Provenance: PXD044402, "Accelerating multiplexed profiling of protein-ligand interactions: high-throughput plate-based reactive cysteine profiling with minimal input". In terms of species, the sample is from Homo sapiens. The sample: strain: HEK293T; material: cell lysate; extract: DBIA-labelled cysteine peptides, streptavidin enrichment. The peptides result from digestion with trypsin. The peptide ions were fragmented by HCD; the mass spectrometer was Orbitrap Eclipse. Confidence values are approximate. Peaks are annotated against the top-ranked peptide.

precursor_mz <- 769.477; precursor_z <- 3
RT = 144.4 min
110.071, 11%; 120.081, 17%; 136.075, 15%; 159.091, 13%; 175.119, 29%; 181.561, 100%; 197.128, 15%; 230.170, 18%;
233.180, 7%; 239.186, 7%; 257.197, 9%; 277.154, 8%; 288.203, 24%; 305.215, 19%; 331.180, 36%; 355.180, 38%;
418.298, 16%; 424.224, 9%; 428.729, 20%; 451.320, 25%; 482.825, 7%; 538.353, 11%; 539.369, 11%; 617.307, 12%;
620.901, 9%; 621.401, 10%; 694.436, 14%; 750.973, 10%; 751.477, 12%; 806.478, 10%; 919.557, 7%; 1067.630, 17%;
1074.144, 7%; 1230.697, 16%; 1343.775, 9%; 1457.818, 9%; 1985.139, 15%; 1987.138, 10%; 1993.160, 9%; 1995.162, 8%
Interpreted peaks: y1 at 175.119, y2 at 288.203, tag ion at 305.215, imm(F) at 120.081, b1 at 418.298, imm(Y) at 136.075, b6^2 at 694.436, b7^2 13C at 751.477, b4^2 at 539.369, y6 at 806.478, b5^2 13C at 621.401, b7^2 at 750.973, b5^2 at 620.901, internal LYF at 424.224, b3^2 at 482.825, y7 at 919.557
Best match: [TMTpro]-LK[TMTpro]NLYFLYLIELR
How sure: confident
Molecular formula: C100[13C]14H182N20[15N]4O25
Theoretical neutral mass: 2305.4059 Da
Explained intensity: 33%
Cleavages seen: 8 of 12
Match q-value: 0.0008
Residues whose order the peaks leave open: K2-N3, Y8-E11